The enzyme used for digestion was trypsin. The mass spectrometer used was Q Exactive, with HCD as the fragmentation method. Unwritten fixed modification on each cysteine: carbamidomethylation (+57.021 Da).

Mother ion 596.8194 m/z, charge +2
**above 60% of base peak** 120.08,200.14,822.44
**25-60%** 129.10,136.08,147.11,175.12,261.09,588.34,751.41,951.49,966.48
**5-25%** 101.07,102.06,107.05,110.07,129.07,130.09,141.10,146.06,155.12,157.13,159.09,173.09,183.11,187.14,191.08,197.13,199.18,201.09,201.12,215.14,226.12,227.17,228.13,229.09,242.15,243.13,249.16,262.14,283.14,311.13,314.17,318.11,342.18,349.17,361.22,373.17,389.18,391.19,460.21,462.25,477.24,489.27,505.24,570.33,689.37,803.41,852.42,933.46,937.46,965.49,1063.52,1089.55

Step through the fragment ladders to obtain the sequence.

The neutral mass is 1191.624 Da for the 2+ precursor at m/z 596.8194.

For the y series, read from the C-terminus and start from water plus a proton (19.018):
y1 175.12: +156.10 = R
y3 361.22: +186.10 = perhaps S + V (order unknown)
y4 489.27: +128.05 = Q
y5 588.34: +99.07 = V
y6 751.41: +163.07 = Y
y7 822.44: +71.03 = A
y8 951.49: +129.05 = E
MH+ exceeds the last y ion by 241.14, corresponding to perhaps L/I + Q (order unknown)

The b series goes from the N-terminus, and its starting value is a proton (1.007):
b? 129.07: +128.06 = perhaps Q, or A + G (order unknown)
b? 242.15: +113.08 = L/I

Putting the steps together: <128.06>LEAYVQ<186.10>R. This is not a full sequence. Read L as L or I.

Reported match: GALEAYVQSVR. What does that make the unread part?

GA weighs 128.059, for the gap of 128.06.
SV weighs 186.100, for the gap of 186.10.
The whole peptide comes to 1191.625 Da, against 1191.624 measured.

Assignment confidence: confident
Annotation: [(822.44, "y7"), (136.08, "immonium Y"), (951.49, "y8"), (751.41, "y6"), (588.34, "y5"), (175.12, "y1"), (489.27, "y4"), (242.15, "b3"), (101.07, "a2"), (102.06, "immonium E"), (314.17, "int ALE"), (129.07, "b2"), (361.22, "y3"), (570.33, "y5-H2O")]